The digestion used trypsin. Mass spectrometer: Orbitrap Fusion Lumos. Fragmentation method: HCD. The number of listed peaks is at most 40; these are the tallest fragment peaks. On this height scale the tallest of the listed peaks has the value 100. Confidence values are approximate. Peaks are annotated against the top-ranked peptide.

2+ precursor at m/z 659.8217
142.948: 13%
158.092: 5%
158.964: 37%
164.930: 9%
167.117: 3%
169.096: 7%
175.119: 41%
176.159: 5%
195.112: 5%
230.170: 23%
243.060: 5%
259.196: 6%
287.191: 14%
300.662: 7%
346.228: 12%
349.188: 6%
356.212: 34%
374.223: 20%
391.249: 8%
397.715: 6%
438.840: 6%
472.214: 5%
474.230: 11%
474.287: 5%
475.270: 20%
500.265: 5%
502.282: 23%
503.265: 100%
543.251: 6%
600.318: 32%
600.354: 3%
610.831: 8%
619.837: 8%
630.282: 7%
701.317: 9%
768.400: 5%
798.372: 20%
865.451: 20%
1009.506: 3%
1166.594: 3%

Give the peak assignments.
mz,ion
175.119,y1
768.400,y8
865.451,y9
287.191,b1
158.092,y1-NH3
356.212,b2-H3PO4
630.282,b4-H2O
798.372,b6-H2O
259.196,a1
610.831,prec-H3PO4^2
167.117,internal PP-CO
169.096,internal PA
195.112,internal PP
230.170,cleaved tag

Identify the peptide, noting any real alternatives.
#1 (+229.16)-GS(+79.97)PPPAPSGSR (0.99)